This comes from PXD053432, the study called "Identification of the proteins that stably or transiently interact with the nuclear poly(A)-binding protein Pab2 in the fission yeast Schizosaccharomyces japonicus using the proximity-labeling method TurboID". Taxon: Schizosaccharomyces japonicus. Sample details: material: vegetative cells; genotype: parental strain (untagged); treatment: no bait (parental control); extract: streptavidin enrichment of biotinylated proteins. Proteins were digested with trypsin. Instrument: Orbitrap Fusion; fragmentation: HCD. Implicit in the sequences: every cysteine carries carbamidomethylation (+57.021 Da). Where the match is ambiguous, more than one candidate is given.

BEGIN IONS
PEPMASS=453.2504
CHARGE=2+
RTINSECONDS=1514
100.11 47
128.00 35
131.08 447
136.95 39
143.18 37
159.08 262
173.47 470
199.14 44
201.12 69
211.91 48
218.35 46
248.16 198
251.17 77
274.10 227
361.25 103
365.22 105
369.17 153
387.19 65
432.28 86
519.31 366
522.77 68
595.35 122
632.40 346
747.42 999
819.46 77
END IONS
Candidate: SADLSAITK (99%)
Mods: none | Theoretical neutral mass: 904.4866 Da | Mass error: -0.3 ppm | Explained intensity: 73% | Cleavages seen: 6 of 8 | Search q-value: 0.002 | Protein: ATP-dependent 6-phosphofructokinase (pfk1, B6JW37) | Residues: 105-113 | Protein's organism: Schizosaccharomyces japonicus | Observed mass: 904.486 Da | Residues the ladder does not order: S1-A2, T8-K9
Assignments: 131.08 (a2) | 159.08 (b2) | 201.12 (LS internal) | 248.16 (y2) | 274.10 (b3) | 361.25 (y3) | 369.17 (b4-H2O) | 387.19 (b4) | 432.28 (y4) | 519.31 (y5) | 632.40 (y6) | 747.42 (y7)